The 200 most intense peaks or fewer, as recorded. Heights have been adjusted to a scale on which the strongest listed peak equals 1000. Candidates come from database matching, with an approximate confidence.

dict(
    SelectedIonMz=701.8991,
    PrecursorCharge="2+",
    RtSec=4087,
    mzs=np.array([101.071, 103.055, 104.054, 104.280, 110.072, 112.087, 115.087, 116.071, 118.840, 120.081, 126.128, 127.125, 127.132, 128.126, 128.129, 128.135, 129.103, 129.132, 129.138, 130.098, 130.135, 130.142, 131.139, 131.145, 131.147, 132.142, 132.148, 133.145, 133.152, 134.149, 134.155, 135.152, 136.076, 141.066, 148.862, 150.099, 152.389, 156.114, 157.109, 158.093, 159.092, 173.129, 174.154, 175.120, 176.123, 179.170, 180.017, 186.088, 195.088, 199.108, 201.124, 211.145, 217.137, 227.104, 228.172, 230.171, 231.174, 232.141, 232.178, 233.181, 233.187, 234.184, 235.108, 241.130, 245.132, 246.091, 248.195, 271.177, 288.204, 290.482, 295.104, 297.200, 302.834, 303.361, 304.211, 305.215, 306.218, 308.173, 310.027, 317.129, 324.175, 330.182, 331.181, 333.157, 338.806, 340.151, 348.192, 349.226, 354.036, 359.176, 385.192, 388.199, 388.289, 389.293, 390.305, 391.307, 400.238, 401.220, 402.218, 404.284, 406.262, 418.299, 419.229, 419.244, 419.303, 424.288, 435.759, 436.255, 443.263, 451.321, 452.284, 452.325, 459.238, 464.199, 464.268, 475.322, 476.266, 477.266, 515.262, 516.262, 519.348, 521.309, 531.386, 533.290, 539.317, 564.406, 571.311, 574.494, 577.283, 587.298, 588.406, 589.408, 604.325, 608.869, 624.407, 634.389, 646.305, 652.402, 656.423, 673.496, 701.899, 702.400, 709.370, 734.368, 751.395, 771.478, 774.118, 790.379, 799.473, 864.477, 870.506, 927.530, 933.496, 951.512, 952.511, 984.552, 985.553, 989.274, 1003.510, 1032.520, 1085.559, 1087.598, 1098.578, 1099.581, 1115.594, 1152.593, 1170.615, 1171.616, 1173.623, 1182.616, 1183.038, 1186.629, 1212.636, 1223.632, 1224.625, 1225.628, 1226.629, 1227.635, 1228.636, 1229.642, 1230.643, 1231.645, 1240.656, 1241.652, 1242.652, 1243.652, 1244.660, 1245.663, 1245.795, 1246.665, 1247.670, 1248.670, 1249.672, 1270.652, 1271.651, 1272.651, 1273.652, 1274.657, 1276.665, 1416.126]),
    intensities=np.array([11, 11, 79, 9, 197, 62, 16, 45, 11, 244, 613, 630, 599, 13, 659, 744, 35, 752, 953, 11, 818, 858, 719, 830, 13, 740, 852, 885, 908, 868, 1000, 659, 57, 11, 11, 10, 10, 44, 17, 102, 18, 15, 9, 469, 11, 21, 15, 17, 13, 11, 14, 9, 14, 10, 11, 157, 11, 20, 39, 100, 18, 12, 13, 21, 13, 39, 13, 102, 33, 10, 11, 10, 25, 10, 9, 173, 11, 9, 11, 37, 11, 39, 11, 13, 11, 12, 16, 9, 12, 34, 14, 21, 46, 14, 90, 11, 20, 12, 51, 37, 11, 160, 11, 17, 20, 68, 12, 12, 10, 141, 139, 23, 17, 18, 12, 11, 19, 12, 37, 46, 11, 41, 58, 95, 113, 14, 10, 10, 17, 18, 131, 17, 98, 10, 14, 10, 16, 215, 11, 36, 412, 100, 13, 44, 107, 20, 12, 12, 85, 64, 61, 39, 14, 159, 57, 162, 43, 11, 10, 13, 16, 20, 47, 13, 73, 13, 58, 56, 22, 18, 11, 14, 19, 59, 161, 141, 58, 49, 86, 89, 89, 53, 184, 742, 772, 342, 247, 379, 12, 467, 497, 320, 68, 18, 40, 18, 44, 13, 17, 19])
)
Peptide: (tmtpro)-FSLFAGGMLR
Confidence: 99%
Close rivals: none close
Calculated mass: 1401.7763 Da; Mass error: +5.2 ppm; Matched intensity: 70%; Cleavages seen: 9 of 9; From protein: Transmembrane emp24 domain-containing protein 9 (Tmed9, Q99KF1); Position in protein: 129-138; Species: Mus musculus; Measured neutral mass: 1401.784 Da; Order taken from the database: none
Assignments: y1 = 175.120, y2 = 288.204, y3 = 419.244, y4 = 476.266, y5 = 533.290, y6 = 604.325, y7 = 751.395, y8 = 864.477, y9 = 951.512, b1 = 452.284, b2 = 539.317, b3 = 652.402, b4 = 799.473, b5 = 870.506, b6 = 927.530, b7 = 984.552, b8 = 1115.594, y1-H2O = 157.109, y1-NH3 = 158.093, y2-NH3 = 271.177, y3-NH3 = 402.218, y4-NH3 = 459.238, y5-NH3 = 516.262, y6-NH3 = 587.298, y7-NH3 = 734.368, y9-H2O = 933.496, b2-H2O = 521.309, b3-H2O = 634.389, a1 = 424.288, a3 = 624.407, a4 = 771.478, a8 = 1087.598, precursor 2+ = 701.899, internal AGG = 186.088, internal GGM = 246.091, internal AGGM = 317.129, internal SLF-H2O = 330.182, internal FAGG = 333.157, internal SLF = 348.192, internal GGML = 359.176, internal SLFA = 419.229, imm M = 104.054, imm R-NH3 = 112.087, imm F = 120.081, whole tag = 305.215, reporter ion = 126.128, reporter ion = 127.125, reporter ion = 127.132, reporter ion = 128.126, reporter ion = 128.129, reporter ion = 128.135, reporter ion = 129.132, reporter ion = 129.138, reporter ion = 130.135, reporter ion = 130.142, reporter ion = 131.139, reporter ion = 131.145, reporter ion = 131.147, reporter ion = 132.142, reporter ion = 132.148, reporter ion = 133.145, reporter ion = 133.152, reporter ion = 134.149, reporter ion = 134.155, reporter ion = 135.152, y1 iso1 = 176.123, whole tag iso1 = 306.218, y4 iso1 = 477.266, precursor 2+ iso1 = 702.400, y9 iso1 = 952.511, b7 iso1 = 985.553

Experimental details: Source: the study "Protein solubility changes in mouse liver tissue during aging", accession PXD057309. The sample originates from Mus musculus. The sample: run type: fraction series; material: liver; fraction: 22. For digestion, trypsin was used. Data were collected with HCD fragmentation on Orbitrap Exploris 480.